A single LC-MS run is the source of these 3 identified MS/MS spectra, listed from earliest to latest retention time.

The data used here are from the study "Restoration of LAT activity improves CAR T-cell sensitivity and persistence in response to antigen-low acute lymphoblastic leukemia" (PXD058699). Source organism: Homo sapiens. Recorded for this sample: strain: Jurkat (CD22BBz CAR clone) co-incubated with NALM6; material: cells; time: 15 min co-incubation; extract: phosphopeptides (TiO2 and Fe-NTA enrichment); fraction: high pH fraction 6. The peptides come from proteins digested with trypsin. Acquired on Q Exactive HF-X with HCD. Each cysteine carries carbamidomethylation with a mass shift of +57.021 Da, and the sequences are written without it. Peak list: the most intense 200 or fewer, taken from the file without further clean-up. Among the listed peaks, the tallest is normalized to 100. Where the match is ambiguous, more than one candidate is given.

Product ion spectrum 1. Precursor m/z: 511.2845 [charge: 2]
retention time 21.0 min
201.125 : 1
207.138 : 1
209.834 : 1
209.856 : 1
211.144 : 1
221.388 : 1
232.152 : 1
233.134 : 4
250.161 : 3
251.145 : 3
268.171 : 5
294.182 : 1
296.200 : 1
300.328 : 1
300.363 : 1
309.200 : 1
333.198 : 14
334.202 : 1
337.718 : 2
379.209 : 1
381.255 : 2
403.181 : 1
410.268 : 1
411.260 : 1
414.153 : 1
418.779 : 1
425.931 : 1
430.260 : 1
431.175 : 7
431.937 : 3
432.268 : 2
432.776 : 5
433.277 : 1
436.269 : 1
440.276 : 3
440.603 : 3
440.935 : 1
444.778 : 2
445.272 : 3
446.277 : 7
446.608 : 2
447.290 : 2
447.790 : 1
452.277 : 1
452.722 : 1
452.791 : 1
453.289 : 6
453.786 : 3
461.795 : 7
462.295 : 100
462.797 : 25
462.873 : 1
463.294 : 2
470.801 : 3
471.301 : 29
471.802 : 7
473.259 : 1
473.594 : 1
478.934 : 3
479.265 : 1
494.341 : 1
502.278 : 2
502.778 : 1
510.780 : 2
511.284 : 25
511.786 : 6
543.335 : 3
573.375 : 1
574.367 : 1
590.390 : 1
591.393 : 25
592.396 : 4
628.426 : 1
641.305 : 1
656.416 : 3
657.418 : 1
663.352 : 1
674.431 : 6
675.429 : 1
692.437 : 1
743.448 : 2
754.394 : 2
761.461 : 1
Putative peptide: SR[+6.0201]T[+79.9663]PLISR[+6.0201]
Match confidence: 99%
Alternative assignments: none
Monoisotopic mass: 1020.5520 Da; Error: +2.4 ppm; Cleavages seen: 5 of 7; Protein match: Serine/arginine repetitive matrix protein 2 (SRRM2, Q9UQ35); Protein positions: 1878-1885
Marked peaks: 201.125 [int. IS]; 211.144 [int. PL]; 232.152 [b_2-H2O]; 233.134 [b_2-NH3]; 250.161 [b_2]; 251.145 [y_2-NH3]; 268.171 [y_2]; 296.200 [y_5^2+]; 333.198 [b_3-H3PO4]; 334.202 [b_3-H3PO4 13C]; 337.718 [y_6-H3PO4^2+]; 381.255 [y_3]; 403.181 [a_3]; 411.260 [int. PLIS]; 414.153 [b_3-NH3]; 418.779 [y_7-H3PO4^2+]; 431.175 [b_3]; 462.295 [precursor-H3PO4^2+]; 462.797 [precursor-H3PO4^2+ 13C]; 494.341 [y_4]; 502.278 [precursor-H2O^2+]; 502.778 [precursor-H2O^2+ 13C]; 511.284 [precursor^2+]; 511.786 [precursor^2+ 13C]; 543.335 [b_5-H3PO4]; 573.375 [y_5-H2O]; 574.367 [y_5-NH3]; 591.393 [y_5]; 592.396 [y_5 13C]; 641.305 [b_5]; 656.416 [b_6-H3PO4]; 657.418 [b_6-H3PO4 13C]; 674.431 [y_6-H3PO4]; 675.429 [y_6-H3PO4 13C]; 743.448 [b_7-H3PO4]; 754.394 [b_6]

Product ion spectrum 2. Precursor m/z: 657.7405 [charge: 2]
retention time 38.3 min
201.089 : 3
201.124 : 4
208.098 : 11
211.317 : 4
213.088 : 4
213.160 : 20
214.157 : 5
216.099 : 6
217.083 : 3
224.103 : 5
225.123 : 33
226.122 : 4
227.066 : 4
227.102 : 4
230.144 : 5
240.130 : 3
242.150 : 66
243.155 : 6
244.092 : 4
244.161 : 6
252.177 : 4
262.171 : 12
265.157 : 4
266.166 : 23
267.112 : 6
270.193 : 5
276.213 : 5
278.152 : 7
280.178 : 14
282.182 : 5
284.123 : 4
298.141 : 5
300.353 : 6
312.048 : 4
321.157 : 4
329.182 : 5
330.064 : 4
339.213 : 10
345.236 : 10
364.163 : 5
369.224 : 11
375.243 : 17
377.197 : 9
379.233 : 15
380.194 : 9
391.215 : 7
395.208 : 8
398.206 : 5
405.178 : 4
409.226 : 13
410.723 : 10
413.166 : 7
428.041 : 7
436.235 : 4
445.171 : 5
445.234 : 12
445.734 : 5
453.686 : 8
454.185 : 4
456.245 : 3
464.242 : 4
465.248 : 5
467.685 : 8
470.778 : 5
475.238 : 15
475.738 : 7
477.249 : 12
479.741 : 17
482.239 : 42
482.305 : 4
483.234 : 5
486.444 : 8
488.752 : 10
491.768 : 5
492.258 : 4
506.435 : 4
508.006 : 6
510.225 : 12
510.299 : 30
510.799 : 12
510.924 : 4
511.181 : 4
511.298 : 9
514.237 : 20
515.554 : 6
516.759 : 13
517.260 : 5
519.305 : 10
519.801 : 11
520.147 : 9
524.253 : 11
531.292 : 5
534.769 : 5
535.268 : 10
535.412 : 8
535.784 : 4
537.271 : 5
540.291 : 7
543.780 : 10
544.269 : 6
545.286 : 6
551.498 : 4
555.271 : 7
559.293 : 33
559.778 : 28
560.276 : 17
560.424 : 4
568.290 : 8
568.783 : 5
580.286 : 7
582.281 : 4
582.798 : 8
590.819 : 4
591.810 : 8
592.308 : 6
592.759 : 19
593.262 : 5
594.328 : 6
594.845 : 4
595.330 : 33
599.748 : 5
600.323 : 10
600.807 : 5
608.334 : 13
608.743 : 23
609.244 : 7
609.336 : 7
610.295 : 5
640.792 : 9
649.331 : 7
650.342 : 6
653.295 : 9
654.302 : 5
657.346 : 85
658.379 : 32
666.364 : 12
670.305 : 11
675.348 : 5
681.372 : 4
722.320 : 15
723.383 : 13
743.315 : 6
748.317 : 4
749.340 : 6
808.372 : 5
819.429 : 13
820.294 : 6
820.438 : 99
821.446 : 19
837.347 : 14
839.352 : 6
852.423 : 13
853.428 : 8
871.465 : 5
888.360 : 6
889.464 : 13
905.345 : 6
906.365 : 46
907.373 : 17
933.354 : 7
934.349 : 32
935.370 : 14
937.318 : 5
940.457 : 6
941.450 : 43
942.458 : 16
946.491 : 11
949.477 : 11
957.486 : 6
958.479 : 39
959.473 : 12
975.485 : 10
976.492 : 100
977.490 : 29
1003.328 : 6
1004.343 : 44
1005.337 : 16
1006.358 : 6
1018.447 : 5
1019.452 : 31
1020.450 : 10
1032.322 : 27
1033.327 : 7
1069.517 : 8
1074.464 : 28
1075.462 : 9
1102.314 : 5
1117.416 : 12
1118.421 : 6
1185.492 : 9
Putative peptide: VLS[+79.9663]DS[+79.9663]EDEEK[+4.0251]
Match confidence: 90%
Alternative assignments: none
Monoisotopic mass: 1313.4615 Da; Error: +3.8 ppm; Cleavages seen: 6 of 9; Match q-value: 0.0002
Marked peaks: 213.160 [b_2]; 262.171 [y_2-H2O]; 280.178 [y_2]; 282.182 [b_3-H3PO4]; 391.215 [y_3-H2O]; 409.226 [y_3]; 524.253 [y_4]; 653.295 [y_5]; 654.302 [y_5 13C]; 722.320 [y_6-H3PO4]; 820.294 [y_6]; 837.347 [y_7-H3PO4]; 937.318 [b_8-H3PO4]; 1004.343 [y_8-H3PO4]; 1005.337 [y_8-H3PO4 13C]; 1102.314 [y_8]

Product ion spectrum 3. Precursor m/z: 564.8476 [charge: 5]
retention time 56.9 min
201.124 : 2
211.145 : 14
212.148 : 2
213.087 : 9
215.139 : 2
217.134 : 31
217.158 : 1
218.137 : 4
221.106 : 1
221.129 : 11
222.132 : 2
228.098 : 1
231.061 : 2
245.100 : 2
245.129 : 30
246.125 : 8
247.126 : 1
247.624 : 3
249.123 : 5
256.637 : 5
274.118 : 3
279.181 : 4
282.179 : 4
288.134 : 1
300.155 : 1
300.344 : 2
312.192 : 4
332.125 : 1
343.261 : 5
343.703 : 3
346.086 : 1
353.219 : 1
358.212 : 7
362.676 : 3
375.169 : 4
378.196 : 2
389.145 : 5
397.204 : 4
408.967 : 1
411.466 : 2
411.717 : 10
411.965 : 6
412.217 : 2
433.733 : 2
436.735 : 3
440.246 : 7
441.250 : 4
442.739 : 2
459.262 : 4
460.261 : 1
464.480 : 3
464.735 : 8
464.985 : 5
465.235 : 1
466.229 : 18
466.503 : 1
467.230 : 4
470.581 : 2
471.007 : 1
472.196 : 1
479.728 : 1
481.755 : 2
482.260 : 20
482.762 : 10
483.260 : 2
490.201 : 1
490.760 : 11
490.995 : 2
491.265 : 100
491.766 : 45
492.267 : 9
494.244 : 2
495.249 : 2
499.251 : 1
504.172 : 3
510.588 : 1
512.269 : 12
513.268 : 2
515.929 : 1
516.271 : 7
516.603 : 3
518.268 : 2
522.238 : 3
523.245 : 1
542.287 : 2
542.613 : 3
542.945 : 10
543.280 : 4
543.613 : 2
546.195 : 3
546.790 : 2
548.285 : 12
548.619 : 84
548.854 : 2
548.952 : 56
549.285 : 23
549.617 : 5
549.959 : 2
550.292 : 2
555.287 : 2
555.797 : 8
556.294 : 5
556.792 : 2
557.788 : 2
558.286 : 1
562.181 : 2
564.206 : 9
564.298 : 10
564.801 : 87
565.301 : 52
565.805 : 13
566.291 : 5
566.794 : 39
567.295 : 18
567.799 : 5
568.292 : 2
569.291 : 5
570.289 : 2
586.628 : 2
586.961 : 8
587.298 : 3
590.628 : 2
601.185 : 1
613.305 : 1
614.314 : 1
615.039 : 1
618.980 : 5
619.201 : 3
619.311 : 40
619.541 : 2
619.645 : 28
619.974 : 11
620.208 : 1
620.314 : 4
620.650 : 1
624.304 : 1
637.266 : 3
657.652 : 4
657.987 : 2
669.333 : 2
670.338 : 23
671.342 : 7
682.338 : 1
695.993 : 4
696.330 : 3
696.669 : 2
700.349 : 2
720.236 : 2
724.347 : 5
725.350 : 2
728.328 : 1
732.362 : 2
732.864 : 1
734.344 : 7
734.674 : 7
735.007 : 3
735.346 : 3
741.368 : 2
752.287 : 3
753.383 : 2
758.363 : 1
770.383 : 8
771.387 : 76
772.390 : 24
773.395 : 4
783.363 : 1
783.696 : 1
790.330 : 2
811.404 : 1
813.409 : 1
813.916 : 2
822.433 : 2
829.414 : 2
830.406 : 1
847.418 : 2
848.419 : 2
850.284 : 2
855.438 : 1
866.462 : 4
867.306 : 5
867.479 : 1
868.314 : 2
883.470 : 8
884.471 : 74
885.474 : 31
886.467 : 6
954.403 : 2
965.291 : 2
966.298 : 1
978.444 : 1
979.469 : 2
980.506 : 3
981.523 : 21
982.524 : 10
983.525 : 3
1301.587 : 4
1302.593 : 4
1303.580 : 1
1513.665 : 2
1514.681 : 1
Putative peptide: FTGS[+79.9663]FDDDPDPHR[+6.0201]DPYGEEVDR[+6.0201]R[+6.0201]
Match confidence: 95%
Alternative assignments: none
Monoisotopic mass: 2819.1959 Da; Error: +2.0 ppm; Cleavages seen: 17 of 22; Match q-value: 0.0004; Protein match: Protein transport protein Sec16A (SEC16A, O15027); Protein positions: 1324-1346
Marked peaks: 221.129 [a_2]; 222.132 [a_2 13C]; 249.123 [b_2]; 279.181 [y_4^2+]; 288.134 [b_3-H2O]; 343.261 [y_2]; 343.703 [y_5^2+]; 346.086 [int. DDD]; 375.169 [b_4-H3PO4]; 378.196 [y_9^3+]; 436.735 [y_7^2+]; 470.581 [y_11^3+]; 512.269 [int. DPHR[+6.0201]]; 513.268 [int. DPHR[+6.0201] 13C]; 516.271 [y_12^3+]; 516.603 [y_12^3+ 13C]; 518.268 [y_8^2+]; 522.238 [b_5-H3PO4]; 523.245 [b_5-H3PO4 13C]; 548.619 [y_13^3+]; 548.952 [y_13^3+ 13C]; 549.285 [y_13^3+ 13C2]; 549.617 [y_13^3+ 13C3]; 557.788 [y_9-H2O^2+]; 558.286 [y_9-H2O^2+ 13C]; 566.794 [y_9^2+]; 567.295 [y_9^2+ 13C]; 567.799 [y_9^2+ 13C2]; 586.961 [y_14^3+]; 587.298 [y_14^3+ 13C]; 619.311 [y_15^3+]; 619.645 [y_15^3+ 13C]; 619.974 [y_15^3+ 13C2]; 620.314 [y_15^3+ 13C3]; 624.304 [y_10^2+]; 637.266 [b_6-H3PO4]; 657.652 [y_16^3+]; 657.987 [y_16^3+ 13C]; 695.993 [y_17^3+]; 696.330 [y_17^3+ 13C]; 696.669 [y_17^3+ 13C2]; 724.347 [int. PDPHR[+6.0201]D]; 725.350 [int. PDPHR[+6.0201]D 13C]; 734.344 [y_18^3+]; 734.674 [y_18^3+ 13C]; 735.007 [y_18^3+ 13C2]; 735.346 [y_18^3+ 13C3]; 752.287 [b_7-H3PO4]; 783.363 [y_19^3+]; 783.696 [y_19^3+ 13C]; 813.916 [y_13-NH3^2+]; 822.433 [y_13^2+]; 855.438 [y_7-NH3]; 954.403 [b_17-H3PO4^2+]; 965.291 [b_8]; 966.298 [b_8 13C]